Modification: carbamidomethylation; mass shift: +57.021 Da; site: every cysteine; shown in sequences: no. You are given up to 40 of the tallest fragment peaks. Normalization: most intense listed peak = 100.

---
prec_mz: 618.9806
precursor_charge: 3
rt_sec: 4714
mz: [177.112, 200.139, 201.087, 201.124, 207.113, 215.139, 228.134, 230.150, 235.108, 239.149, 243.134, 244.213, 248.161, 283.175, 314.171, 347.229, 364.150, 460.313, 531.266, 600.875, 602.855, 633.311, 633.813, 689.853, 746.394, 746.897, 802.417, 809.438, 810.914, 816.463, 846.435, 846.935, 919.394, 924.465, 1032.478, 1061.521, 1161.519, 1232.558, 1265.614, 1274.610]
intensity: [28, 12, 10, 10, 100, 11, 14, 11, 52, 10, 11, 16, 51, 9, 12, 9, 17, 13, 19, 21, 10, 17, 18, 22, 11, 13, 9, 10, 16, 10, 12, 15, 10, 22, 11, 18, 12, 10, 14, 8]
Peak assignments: y2 (248.16), y3 (347.23), y4 (460.31), y7 (809.44), y8 (924.47), y9 (1061.52), y9²⁺ (531.27), y11 (1265.61), y11²⁺ (633.31), y12²⁺ (689.85), y13²⁺ (746.39), y14²⁺ (810.91), y15²⁺ (846.44), b2 (235.11), b3 (364.15), y2-H2O (230.15), a2 (207.11), int(AE) (201.09), int(VT) (201.12), int(EL-CO) (215.14), int(EL) (243.13), int(AEL) (314.17), y11²⁺ iso1 (633.81), y13²⁺ iso1 (746.90), y15²⁺ iso1 (846.94)
Peptide: YAELLGFHDFSDLVTK (very high)
Elemental formula: C87H127N19O26
Intensity explained: 73%
Bonds covered: 11 of 15
Taxon: Entamoeba histolytica
Residues the ladder does not order: G6-F7, F10-D12, T15-K16

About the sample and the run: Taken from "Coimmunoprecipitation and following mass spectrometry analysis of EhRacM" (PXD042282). Sample from Entamoeba histolytica HM-1:IMSS. Conditions of this sample: strain: HM-1:IMSS; material: trophozoites; genotype: HA-EhRacM overexpression; treatment: DSP crosslinking; medium: BIS medium; extract: anti-HA co-immunoprecipitation eluate. Protease: trypsin. Spectra from Orbitrap Fusion Lumos.